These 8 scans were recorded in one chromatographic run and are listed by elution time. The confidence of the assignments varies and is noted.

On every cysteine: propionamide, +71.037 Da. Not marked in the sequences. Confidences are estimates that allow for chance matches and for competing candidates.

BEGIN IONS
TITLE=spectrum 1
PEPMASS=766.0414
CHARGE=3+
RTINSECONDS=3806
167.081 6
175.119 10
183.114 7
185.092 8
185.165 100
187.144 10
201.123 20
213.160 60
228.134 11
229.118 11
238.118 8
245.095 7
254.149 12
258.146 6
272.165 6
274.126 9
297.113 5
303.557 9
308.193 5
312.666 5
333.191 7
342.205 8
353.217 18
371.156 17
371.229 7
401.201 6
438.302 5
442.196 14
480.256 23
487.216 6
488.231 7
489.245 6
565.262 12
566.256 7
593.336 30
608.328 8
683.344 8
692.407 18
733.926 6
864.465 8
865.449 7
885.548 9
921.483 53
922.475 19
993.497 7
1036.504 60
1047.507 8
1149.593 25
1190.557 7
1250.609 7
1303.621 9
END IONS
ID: IVEM[+15.9949]KDENATLDGGDVLFTGR
Assignment confidence: 99%
Molecular formula: C97H158N26O36S
Monoisotopic mass: 2295.1053 Da
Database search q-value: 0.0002
Specificity: one end was not made by the enzyme
Assigned peaks: {"a2": 185.165, "b2": 213.160, "y10": 1036.504, "y9": 921.483, "y5": 593.336, "y11": 1149.593, "y4": 480.256, "int(VE-CO)": 201.123, "y6": 692.407, "b10-H2O++": 565.262, "int(VE)": 229.118, "y1": 175.119, "b3": 342.205, "y8": 864.465, "y3": 333.191, "b8++": 488.231, "b4": 489.245, "int(KDEN)": 487.216, "int(ATLD)": 401.201}

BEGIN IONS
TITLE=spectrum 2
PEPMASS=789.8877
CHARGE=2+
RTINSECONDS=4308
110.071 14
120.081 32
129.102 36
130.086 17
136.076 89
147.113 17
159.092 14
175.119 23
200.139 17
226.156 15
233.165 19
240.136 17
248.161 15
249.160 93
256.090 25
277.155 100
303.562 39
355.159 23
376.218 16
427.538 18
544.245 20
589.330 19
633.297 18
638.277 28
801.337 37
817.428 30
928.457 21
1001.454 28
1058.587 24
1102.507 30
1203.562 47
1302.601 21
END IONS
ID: LYVTTSLYSAW[+31.9898]DK
Assignment confidence: 85%
Molecular formula: C73H107N15O24
Monoisotopic mass: 1577.7613 Da
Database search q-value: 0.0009
Assigned peaks: {"b2": 277.155, "a2": 249.160, "immonium Y": 136.076, "y10": 1203.562, "y6": 801.337, "y1-H2O": 129.102, "y9": 1102.507, "y8": 1001.454, "y5": 638.277, "y11": 1302.601, "y1": 147.113, "y1-NH3": 130.086, "b3": 376.218, "immonium W": 159.092}

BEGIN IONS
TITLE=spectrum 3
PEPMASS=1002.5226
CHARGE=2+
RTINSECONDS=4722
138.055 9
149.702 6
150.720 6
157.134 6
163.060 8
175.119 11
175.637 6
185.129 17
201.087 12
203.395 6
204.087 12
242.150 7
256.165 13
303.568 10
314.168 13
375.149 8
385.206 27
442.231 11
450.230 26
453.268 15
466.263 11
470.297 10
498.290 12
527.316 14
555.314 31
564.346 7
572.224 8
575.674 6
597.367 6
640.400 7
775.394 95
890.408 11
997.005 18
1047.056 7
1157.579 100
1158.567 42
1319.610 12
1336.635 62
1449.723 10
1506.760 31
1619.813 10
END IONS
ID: no confident match

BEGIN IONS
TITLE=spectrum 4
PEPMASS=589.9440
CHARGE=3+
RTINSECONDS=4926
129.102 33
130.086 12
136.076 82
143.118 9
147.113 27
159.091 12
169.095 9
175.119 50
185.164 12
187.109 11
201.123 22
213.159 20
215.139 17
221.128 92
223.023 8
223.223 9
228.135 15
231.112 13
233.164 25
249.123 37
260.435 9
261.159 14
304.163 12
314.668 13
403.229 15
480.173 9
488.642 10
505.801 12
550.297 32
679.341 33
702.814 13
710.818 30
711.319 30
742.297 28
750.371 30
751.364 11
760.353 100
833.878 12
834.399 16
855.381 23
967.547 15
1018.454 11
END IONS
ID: TFVQEDIYAEFVER with a sodium ion in place of a proton (+21.982 Da); the site is not settled
Assignment confidence: 90%
Assigned peaks: {"y12++": 760.353, "a2": 221.128, "immonium Y": 136.076, "y1": 175.119, "b2": 249.123, "y5": 679.341, "y4": 550.297, "y11++": 710.818, "y11++ isotope": 711.319, "y6": 750.371, "b6": 742.297, "b7": 855.381, "int(VQ)": 228.135, "y3": 403.229, "b2-H2O": 231.112, "y2": 304.163, "y13++": 833.878, "b8": 1018.454}

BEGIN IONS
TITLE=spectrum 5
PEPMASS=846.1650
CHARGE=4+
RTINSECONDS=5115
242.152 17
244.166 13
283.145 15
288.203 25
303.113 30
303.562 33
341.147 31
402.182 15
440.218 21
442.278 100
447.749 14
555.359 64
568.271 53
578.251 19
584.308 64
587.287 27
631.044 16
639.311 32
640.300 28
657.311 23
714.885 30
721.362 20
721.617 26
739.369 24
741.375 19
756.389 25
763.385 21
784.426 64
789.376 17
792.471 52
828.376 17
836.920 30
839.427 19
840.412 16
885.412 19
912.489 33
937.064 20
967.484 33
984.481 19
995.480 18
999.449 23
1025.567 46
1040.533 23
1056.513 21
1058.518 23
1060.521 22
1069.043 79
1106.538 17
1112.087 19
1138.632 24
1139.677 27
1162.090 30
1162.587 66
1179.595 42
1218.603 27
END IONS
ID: ETGANLAVCQWGFDDEANHLLLQNDLPAVR with an M+1 precursor
Assignment confidence: 85%
Molecular formula: C147H226N42O48S
Monoisotopic mass: 3379.6255 Da
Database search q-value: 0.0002
Assigned peaks: {"y4": 442.278, "y19++": 1069.043, "y20++ isotope": 1162.587, "y7": 784.426, "y5": 555.359, "b6-H2O": 568.271, "y9": 1025.567, "y8": 912.489, "b7-H2O": 639.311, "b4-H2O": 341.147, "int(CQ)": 303.113, "y20++": 1162.090, "b7-NH3": 640.300, "b8": 756.389, "b8-NH3": 739.369, "y18++": 1040.533, "b7": 657.311, "y19-NH3++": 1060.521, "int(LQ)": 242.152, "int(VCQ)": 402.182, "y8-H2O++": 447.749}

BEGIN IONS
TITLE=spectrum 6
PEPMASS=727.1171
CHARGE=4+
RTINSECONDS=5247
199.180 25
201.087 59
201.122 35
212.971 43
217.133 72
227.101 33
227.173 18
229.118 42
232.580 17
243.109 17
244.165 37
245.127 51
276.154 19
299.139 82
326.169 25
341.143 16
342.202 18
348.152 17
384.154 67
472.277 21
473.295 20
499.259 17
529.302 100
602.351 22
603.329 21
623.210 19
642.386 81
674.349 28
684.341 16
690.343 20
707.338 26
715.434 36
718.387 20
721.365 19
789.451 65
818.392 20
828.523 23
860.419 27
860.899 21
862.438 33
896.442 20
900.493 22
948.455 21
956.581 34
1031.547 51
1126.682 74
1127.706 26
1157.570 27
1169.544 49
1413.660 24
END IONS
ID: EAFPFPEVSRDELNEINQFLGPVEK with an M+1 precursor
Assignment confidence: 85%
Molecular formula: C132H198N32O42
Monoisotopic mass: 2903.4341 Da
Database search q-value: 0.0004
Assigned peaks: {"y5": 529.302, "y6": 642.386, "y7": 789.451, "b2": 201.087, "y9": 1031.547, "int(PEV)": 326.169, "y8-NH3": 900.493, "y4": 472.277, "y2": 276.154, "b3": 348.152}

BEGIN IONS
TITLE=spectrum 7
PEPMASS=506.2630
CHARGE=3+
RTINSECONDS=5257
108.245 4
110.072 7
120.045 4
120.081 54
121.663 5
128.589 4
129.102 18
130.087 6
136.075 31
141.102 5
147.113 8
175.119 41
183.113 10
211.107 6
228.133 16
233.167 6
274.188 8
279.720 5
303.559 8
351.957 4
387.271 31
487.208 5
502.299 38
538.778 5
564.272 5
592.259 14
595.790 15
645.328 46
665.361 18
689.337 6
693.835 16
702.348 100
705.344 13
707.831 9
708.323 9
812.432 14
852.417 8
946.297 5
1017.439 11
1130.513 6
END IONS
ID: INVNEIFYDLVR and a sodium ion in place of a proton (+21.982 Da), position not fixed by the fragments
Assignment confidence: 90%
Assigned peaks: {"y11++": 702.348, "immonium F": 120.081, "y10++": 645.328, "y1": 175.119, "y4": 502.299, "immonium Y": 136.075, "y3": 387.271, "y5": 665.361, "b2": 228.133, "y11-NH3++": 693.835, "y9++": 595.790, "y6": 812.432, "b5": 592.259, "b6": 705.344, "y2": 274.188, "b7": 852.417, "b9": 1130.513, "b2-NH3": 211.107, "a5": 564.272, "y8++": 538.778}

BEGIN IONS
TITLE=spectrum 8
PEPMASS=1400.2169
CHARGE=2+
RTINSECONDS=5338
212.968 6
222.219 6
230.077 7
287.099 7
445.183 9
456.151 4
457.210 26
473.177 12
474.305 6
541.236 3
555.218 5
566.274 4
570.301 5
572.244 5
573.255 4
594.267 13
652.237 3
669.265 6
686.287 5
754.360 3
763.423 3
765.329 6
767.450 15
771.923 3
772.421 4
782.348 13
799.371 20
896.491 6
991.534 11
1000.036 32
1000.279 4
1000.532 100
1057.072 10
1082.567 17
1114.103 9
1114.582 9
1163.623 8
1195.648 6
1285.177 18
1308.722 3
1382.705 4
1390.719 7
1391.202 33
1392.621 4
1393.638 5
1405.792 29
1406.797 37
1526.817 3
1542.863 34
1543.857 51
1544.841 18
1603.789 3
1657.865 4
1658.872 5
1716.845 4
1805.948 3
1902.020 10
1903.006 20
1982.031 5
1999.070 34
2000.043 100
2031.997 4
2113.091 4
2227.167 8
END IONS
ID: NDGWVNLPPFDHPLIWEGHVSLVR with an M+2 precursor
Assignment confidence: 99%
Molecular formula: C131H189N35O34
Monoisotopic mass: 2796.4136 Da
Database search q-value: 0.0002
Assigned peaks: {"y17++ isotope": 1000.532, "y13 isotope": 1543.857, "y12 isotope": 1406.797, "y17": 1999.070, "y13": 1542.863, "y17++": 1000.036, "y12": 1405.792, "int(PPFD)": 457.210, "b7": 799.371, "y9": 1082.567, "y7": 767.450, "b7-NH3": 782.348, "int(PPFDH)": 594.267, "b4": 473.177, "y17-NH3++": 991.534, "y16": 1902.020, "a4": 445.183, "precursor-NH3++": 1390.719, "b3": 287.099, "b2": 230.077, "y10": 1195.648, "y8": 896.491, "y4": 474.305, "b6-NH3": 669.265, "y17-NH3": 1982.031, "b5": 572.244, "y14 isotope": 1658.872, "b6": 686.287, "b5-NH3": 555.218, "y13++ isotope": 772.421, "y14": 1657.865, "b12": 1392.621, "b4-NH3": 456.151, "y13-NH3++": 763.423, "y11": 1308.722, "y13++": 771.923}

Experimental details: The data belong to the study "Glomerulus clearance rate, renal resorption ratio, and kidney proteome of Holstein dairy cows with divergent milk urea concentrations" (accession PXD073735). The biological source of the sample is Bos taurus. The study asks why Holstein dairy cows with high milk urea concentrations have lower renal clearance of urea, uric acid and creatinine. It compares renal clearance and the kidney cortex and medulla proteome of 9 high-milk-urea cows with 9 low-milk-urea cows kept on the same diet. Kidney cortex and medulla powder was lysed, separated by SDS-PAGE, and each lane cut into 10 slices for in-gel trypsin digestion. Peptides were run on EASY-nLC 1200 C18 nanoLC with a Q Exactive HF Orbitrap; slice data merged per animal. Experimental condition: strain: German Holstein; material: kidney cortex and medulla; medium: total mixed ration, 15% crude protein. Cleaved with trypsin. Instrument of acquisition: Q Exactive HF.